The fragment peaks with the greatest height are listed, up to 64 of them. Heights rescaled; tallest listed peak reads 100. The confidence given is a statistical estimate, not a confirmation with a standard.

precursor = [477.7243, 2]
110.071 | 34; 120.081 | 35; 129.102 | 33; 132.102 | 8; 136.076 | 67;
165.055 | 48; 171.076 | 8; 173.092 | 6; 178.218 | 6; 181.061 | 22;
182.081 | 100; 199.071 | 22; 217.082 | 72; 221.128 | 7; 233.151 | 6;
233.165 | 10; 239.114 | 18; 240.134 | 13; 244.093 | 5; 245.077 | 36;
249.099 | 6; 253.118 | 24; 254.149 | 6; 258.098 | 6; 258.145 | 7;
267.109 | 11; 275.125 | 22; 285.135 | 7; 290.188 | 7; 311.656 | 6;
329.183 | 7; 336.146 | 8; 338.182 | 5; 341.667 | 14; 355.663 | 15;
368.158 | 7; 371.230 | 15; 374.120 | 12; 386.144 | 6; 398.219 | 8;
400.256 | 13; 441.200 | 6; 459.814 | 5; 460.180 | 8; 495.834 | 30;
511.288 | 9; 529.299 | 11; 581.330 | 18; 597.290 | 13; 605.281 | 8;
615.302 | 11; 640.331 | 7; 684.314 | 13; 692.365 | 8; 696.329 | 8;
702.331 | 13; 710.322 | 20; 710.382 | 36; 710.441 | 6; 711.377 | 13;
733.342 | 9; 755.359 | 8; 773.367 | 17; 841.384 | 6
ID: DEEKLSAY
ID confidence: 99%
Other candidates: nothing close
Modifications: none; Chemical formula: C41H63N9O17; Calculated mass: 953.4342 Da; Explained intensity: 44%; From protein: Modulator of apoptosis 1 (MOAP1, Q96BY2); Order taken from the database: D1-E2, K4-L5
Ion assignments: 136.076 immonium Y, 182.081 y1, 217.082 a2, 240.134 internal-EK-H2O, 245.077 b2, 253.118 y2, 258.145 internal-EK, 371.230 internal-EKL, 374.120 b3, 400.256 internal-KLSA, 581.330 y5, 597.290 b5-H2O, 615.302 b5, 684.314 b6-H2O, 692.365 y6-H2O, 702.331 b6, 755.359 b7-H2O, 773.367 b7

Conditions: Species of origin: Homo sapiens. The analysis was done without digesting the sample with a protease. These are HCD spectra acquired on Orbitrap Fusion Lumos.